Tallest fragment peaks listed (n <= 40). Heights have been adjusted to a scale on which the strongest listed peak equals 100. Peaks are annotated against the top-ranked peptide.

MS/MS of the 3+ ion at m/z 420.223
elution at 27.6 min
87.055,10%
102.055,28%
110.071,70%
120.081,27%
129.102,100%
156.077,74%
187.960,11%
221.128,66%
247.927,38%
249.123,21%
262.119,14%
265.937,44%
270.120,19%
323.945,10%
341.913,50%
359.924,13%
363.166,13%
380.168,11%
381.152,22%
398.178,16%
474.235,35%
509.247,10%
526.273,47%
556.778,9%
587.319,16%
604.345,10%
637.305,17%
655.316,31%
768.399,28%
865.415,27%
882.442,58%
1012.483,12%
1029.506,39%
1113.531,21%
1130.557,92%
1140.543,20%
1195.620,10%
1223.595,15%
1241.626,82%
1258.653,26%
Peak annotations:
87.055: imm. N
102.055: imm. E
110.071: imm. H
120.081: imm. F
156.077: y1
221.128: internal TF-28
249.123: internal TF
262.119: internal FN
270.120: y2
363.166: internal TFN
380.168: y3-18
381.152: y3-17
398.178: y3
474.235: b4-17
509.247: y4-17
526.273: y4
556.778: y9-18^2+
587.319: b5-17
604.345: b5
637.305: y5-18
655.316: y5
768.399: y6
865.415: y7-17
882.442: y7
1012.483: y8-17
1029.506: y8
1113.531: y9-17
1130.557: y9
1258.653: prec
Top candidate: KTFNLEKQNH
Certainty: 99%
Formula: C55H87N17O17
Intensity explained: 69%
Bond coverage: 9 of 9
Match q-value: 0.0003
Species: Homo sapiens
Neutral mass: 1257.647 Da
Residues whose order the peaks leave open: none

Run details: Species in the dataset: Homo sapiens and Human immunodeficiency virus 1. Conditions of this sample: strain: CD4.221-C*12:02; material: B lymphoblastoid cells; treatment: HIV-1 NL4-3 PolV472A infection; genotype: virus Pol V472A mutant; time: 3 days post infection; extract: HLA class I peptides (W6/32 immunoprecipitation); fraction: even fraction pool. The peptides were measured without protease digestion. Instrument | Q Exactive HF.